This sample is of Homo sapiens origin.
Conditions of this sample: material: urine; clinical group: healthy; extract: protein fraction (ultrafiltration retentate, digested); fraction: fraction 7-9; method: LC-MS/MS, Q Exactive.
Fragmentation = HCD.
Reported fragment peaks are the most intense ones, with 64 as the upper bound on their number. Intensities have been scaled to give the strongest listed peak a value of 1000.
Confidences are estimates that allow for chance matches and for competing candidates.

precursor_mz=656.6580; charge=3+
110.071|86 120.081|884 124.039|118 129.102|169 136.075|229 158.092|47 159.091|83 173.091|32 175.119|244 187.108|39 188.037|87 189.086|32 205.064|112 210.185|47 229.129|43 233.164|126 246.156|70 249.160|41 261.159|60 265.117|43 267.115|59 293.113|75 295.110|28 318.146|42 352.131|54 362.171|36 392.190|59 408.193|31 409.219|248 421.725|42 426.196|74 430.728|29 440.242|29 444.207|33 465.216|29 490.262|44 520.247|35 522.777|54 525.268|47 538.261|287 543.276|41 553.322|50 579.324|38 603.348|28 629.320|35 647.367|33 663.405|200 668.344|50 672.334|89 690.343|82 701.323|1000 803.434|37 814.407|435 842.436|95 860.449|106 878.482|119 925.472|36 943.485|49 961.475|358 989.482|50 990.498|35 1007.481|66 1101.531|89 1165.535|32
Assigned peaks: y1 +R (175.119), y2 +A (246.156), y3 +Y (409.219), y4 +E (538.261), y5 +Y (701.323), y6 +L (814.407), y7 +F (961.475), y9 +GM(ox) (1165.535), b4 (444.207), b5 +V (543.276), b6 +F (690.343), b7 +L (803.434), b8 +G (860.449), b8++ (430.728), b9 +M(ox) (1007.481), y1-NH3 (158.092), y2-NH3 (229.129), y3-NH3 (392.190), y4-H2O (520.247), y9-CH4SO (1101.531), b4-H2O (426.196), b5-H2O (525.268), b6-H2O (672.334), b8-H2O (842.436), b8-H2O++ (421.725), b9-CH4SO (943.485), b9-H2O (989.482), a2 (173.091), int(GM(ox)) (205.064), int(FL-CO) (233.164), int(FL) (261.159), int(YE-CO) (265.117), int(M(ox)F-CO) (267.115), int(YE) (293.113), int(M(ox)F) (295.110), int(LGM(ox)) (318.146), int(GM(ox)F) (352.131), int(DVF) (362.171), int(M(ox)FL) (408.193), int(FLGM(ox)) (465.216), int(KDVF) (490.262), imm(F) (120.081), imm(Y) (136.075)
Matches:
  EAKDVFLGM(ox)FLYEYAR (near certain, 99%)
Modified residues: oxidation on M9 | Chemical formula: C92H134N20O26S | Calculated mass: 1966.9499 Da | Error: +1.2 ppm | Intensity explained: 80% | Backbone bonds with an ion: 12 of 15 | Residues the ladder does not order: E1-D4